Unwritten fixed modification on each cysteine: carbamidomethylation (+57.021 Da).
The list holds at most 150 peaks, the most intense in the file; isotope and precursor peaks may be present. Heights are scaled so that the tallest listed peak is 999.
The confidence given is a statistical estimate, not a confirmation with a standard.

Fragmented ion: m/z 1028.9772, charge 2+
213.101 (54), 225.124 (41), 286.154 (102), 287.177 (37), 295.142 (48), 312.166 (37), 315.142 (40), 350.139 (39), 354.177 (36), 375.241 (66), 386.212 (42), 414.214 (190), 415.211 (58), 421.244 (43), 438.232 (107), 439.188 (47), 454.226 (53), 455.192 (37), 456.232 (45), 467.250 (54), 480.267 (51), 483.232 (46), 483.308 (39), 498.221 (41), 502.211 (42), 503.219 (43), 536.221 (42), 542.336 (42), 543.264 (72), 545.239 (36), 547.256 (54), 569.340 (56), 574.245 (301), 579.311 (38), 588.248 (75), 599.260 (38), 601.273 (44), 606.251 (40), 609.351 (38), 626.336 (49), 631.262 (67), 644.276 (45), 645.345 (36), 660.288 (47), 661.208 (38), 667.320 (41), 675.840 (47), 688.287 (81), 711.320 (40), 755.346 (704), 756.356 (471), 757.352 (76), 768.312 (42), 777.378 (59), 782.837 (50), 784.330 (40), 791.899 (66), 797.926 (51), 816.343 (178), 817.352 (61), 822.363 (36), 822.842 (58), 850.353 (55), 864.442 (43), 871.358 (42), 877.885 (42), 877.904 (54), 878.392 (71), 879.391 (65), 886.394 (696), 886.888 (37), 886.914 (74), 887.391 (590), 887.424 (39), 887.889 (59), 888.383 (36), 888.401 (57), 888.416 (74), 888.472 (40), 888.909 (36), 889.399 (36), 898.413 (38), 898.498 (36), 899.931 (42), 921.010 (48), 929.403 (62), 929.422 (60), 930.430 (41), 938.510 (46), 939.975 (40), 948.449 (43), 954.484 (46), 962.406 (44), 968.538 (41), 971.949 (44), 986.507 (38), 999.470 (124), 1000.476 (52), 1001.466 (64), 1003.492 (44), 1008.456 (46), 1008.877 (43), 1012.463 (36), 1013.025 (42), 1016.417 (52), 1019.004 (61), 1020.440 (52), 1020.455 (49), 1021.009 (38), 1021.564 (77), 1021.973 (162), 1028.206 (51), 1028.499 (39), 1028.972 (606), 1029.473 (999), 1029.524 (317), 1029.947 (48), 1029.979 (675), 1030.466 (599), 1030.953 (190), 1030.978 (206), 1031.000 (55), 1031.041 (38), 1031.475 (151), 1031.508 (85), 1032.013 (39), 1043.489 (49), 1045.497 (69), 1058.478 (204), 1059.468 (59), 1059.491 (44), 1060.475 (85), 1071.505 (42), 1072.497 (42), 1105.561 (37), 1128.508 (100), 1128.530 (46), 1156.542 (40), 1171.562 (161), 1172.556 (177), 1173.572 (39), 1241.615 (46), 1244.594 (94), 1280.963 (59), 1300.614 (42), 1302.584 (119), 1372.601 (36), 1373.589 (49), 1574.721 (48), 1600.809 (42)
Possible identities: {"VWQCGGQLEIMPCSVVGH": "99%"}
Monoisotopic mass: 2055.9329 Da | Mass error: +3.4 ppm | Matched intensity: 51% | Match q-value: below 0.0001 | Precursor neutral mass: 2055.940 Da | Order taken from the database: V1-W2, P12-V15, G17-H18
Interpreted peaks: 213.101 -> y2, 286.154 -> b2, 312.166 -> y3, 315.142 -> int(WQ), 386.212 -> a3, 414.214 -> b3, 502.211 -> int(IMPC), 574.245 -> b4, 631.262 -> b5, 660.288 -> a6, 688.287 -> b6, 755.346 -> y7, 756.356 -> y7 13C, 757.352 -> y7 13C2, 816.343 -> b7, 817.352 -> b7 13C, 822.363 -> y15 2+, 877.885 -> y16-NH3 2+, 878.392 -> y16-NH3 2+ 13C, 886.394 -> y8, 887.391 -> y8 13C, 929.422 -> b8, 930.430 -> b8 13C, 999.470 -> y9, 1000.476 -> y9 13C, 1020.455 -> precursor-NH3 2+, 1028.972 -> precursor 2+, 1029.473 -> precursor 2+ 13C, 1029.979 -> precursor 2+ 13C2, 1058.478 -> b9, 1128.508 -> y10, 1171.562 -> b10, 1172.556 -> b10 13C, 1241.615 -> y11, 1302.584 -> b11

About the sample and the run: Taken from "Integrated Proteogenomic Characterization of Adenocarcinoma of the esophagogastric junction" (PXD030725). Derived from Homo sapiens. Tissue ground under liquid nitrogen, lysed, TCA precipitated, trypsin digested; phosphopeptides enriched by IMAC; nanoElute reversed-phase gradient, timsTOF Pro in PASEF mode. Recorded for this sample: material: esophagogastric junction tissue. The proteins had been digested by trypsin.